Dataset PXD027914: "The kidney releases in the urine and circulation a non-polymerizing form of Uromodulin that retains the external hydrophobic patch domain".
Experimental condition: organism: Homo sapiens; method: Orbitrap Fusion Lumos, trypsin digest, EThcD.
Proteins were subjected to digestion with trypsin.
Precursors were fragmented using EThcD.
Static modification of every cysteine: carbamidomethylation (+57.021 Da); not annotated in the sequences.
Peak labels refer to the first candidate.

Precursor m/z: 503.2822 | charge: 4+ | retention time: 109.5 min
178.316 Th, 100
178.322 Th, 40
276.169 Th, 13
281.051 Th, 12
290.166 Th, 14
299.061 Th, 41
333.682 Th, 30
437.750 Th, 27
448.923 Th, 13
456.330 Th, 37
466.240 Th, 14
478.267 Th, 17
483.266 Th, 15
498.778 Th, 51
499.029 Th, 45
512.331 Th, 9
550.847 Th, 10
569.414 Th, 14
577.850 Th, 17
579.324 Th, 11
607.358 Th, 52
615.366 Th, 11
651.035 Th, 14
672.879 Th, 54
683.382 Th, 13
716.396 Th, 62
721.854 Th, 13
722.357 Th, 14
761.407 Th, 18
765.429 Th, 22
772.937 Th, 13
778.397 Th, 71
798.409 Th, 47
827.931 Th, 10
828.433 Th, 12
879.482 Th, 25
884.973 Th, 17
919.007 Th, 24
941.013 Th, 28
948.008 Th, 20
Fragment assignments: 778.397 is c13 2+; 716.396 is y12 2+; 672.879 is y11 2+; 607.358 is z10 2+; 498.778 is p-H2O 4+; 798.409 is c7; 499.029 is p-NH3 4+; 456.330 is z4; 333.682 is b6 2+; 941.013 is c16 2+; 879.482 is z15 2+; 948.008 is z16 2+; 483.266 is c4; 722.357 is c12 2+ isotope; 466.240 is b4; 569.414 is z5; 290.166 is b5 2+; 721.854 is c12 2+; 448.923 is y11 3+; 772.937 is y13 2+; 683.382 is c6; 828.433 is c14 2+ isotope; 579.324 is b5; 615.366 is y10 2+; 550.847 is y9 2+; 827.931 is c14 2+
Best candidate: VHTQLSDEMIRDIVLLK
Chance of being right: 99%
Alternatives: none in contention
Calculated mass: 2009.0979 Da
Intensity explained: 65%
Backbone bonds with an ion: 11 of 16
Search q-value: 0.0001
Residues whose order the peaks leave open: T3-Q4, M9-D12